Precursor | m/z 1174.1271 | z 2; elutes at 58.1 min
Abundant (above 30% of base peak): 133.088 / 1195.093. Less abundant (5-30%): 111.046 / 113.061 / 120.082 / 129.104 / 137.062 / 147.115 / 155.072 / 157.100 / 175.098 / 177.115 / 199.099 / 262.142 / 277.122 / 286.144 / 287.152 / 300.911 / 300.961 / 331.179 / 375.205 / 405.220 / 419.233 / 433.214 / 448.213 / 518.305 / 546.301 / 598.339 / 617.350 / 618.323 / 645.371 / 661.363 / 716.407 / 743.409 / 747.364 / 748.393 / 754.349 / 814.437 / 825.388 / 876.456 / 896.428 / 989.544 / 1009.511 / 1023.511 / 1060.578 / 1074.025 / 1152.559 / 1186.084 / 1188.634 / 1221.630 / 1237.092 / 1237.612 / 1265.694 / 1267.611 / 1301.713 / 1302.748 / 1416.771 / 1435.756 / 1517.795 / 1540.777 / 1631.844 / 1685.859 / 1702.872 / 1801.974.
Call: GVEFIVANTDIQALQSSNAEIK
P(correct): 0.99
Alternatives: n/a
Monoisotopic mass: 2346.2067 Da
Error: +14.0 ppm
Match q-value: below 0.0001
Stretches of unproven order: G1-V2, S17-I21
Peak annotations: 120.082 -> imm. F | 129.104 -> a2 | 147.115 -> y1 | 157.100 -> b2 | 286.144 -> b3 | 405.220 -> a4 | 433.214 -> b4 | 518.305 -> a5 | 546.301 -> b5 | 645.371 -> b6 | 661.363 -> y6 | 716.407 -> b7 | 748.393 -> y7 | 876.456 -> y8 | 989.544 -> y9 | 1060.578 -> y10 | 1188.634 -> y11 | 1301.713 -> y12 | 1416.771 -> y13 | 1517.795 -> y14 | 1631.844 -> y15 | 1685.859 -> y16-NH3 | 1702.872 -> y16 | 1801.974 -> y17

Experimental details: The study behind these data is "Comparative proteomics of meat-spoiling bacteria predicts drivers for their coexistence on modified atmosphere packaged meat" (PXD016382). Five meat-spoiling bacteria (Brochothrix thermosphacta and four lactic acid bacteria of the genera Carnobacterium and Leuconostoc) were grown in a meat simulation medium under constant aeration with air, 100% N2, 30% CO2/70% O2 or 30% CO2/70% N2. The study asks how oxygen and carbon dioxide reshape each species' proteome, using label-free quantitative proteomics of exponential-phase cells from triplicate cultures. Experimental condition: material: bacterial cells; medium: meat simulation medium; time: exponential growth phase. Peptides were produced with trypsin as the protease. Note that the data were acquired on Q Exactive HF-X with HCD fragmentation.